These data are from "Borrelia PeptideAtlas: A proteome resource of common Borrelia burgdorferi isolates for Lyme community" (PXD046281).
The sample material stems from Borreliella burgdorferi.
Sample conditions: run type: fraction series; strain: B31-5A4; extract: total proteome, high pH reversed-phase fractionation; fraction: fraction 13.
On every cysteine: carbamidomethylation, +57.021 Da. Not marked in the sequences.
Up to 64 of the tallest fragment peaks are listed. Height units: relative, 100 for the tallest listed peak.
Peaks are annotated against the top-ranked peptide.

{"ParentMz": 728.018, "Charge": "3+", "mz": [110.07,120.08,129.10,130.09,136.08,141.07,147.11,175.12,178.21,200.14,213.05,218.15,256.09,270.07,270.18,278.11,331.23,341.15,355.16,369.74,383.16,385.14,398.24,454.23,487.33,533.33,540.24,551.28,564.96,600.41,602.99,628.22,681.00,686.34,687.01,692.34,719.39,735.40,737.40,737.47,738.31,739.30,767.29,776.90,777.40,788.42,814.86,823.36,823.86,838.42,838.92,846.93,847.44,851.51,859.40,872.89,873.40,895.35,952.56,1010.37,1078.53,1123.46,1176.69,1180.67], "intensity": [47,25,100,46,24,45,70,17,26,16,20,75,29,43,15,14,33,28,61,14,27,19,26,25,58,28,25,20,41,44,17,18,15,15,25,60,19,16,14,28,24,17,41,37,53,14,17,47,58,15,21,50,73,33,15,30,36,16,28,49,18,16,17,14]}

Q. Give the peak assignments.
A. 147.11 y1 +K, 218.15 y2 +A, 331.23 y3 +I, 487.33 y5 +GV, 600.41 y6 +L, 737.47 y7 +H, 851.51 y8 +N, 952.56 y9 +T, 533.33 y10(2+) +L, 1180.67 y11 +D, 719.39 y13(2+) +EQ, 776.90 y14(2+) +D, 129.10 y1-18, 130.09 y1-17, 200.14 y2-18, 270.18 int. LGV, 110.07 imm H, 777.40 y14(2+) M+1

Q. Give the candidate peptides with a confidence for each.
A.
- [Acetyl]-DNGIGMDEQDLTNHLGVIAK (0.99)